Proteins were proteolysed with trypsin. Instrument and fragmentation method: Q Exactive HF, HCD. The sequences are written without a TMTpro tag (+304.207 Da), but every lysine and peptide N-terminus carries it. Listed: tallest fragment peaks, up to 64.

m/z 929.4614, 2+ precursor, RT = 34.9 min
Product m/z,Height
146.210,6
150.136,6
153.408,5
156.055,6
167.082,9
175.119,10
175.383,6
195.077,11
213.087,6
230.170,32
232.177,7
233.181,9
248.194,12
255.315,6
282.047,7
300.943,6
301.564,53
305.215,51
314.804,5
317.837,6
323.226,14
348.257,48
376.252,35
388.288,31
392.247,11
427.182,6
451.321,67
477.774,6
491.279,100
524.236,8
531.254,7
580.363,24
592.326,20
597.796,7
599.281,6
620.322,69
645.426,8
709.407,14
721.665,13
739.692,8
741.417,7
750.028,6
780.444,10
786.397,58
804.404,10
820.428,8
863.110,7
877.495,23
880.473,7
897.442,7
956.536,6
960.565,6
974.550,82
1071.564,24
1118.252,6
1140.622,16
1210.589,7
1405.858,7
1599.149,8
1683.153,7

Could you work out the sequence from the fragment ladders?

The precursor at m/z 929.4614 with charge 2+ has a neutral mass of 1856.908 Da.

y ladder as read from the C-terminus, with water plus a proton (19.018) as the base:
y1 451.321: +432.303 = K(+304.21)
y2 580.363: +129.042 = E
y3 709.407: +129.044 = E
y4 780.444: +71.037 = A
y5 877.495: +97.051 = P
y6 974.550: +97.055 = P
Subtracting the last y ion from MH+: 883.37 = a stretch that the mass alone does not identify

b series, N-terminal end first, starting from the mass of a proton (1.007):
b1 376.252: +375.245 = A with the terminal +304.21
b2 491.279: +115.027 = D
b3 620.322: +129.043 = E

Given the precursor mass, the b ion at 620.322 and the y ion at 974.550 break bonds that are 264.05 apart: a stretch that the mass alone does not identify

What the steps support is ADE{264.05}PPAEEK; they leave the rest open.

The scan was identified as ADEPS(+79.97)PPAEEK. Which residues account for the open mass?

PS(+79.97) accounts for the 264.05 gap (calc. 264.051).
Its calculated mass is 1856.905 Da, and the precursor gives 1856.908.

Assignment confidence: 0.99
Interpreted peaks:
451.321,y1+ +K
580.363,y2+ +E
709.407,y3+ +E
780.444,y4+ +A
877.495,y5+ +P
974.550,y6+ +P
376.252,b1+ +A
491.279,b2+ +D
620.322,b3+ +E
956.536,y6-H2O+
1140.622,y8-H3PO4+
786.397,b5-H3PO4+
348.257,a1+
592.326,a3+
880.473,prec-H3PO4++
427.182,internal PAEE
524.236,internal PPAEE
305.215,cleaved tag